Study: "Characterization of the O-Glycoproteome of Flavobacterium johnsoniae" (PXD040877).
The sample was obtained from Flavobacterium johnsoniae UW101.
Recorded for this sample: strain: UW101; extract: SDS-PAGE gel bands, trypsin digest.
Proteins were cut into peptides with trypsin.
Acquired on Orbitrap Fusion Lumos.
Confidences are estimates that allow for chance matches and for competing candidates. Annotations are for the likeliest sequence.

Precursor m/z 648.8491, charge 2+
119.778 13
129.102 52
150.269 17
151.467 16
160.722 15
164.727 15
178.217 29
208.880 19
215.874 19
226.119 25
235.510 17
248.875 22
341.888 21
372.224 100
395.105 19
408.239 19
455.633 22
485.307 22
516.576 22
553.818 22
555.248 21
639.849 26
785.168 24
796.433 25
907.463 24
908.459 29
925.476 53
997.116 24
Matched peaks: y1-H2O = 129.10; y3 = 372.22; y4 = 485.31; b5 = 555.25; parent-H2O(2+) = 639.85; b8-H2O = 907.46; b8-NH3 = 908.46; b8 = 925.48
Hits:
1) SKDSHEKLPQK: probable
Monoisotopic mass: 1295.6834 Da
Error: +0.2 ppm
Bonds covered: 3 of 10
Source protein: Uncharacterized protein (Fjoh_4341, A5FBR4)
Location: 2-12
Order taken from the database: S1-H5, E6-K7, P9-K11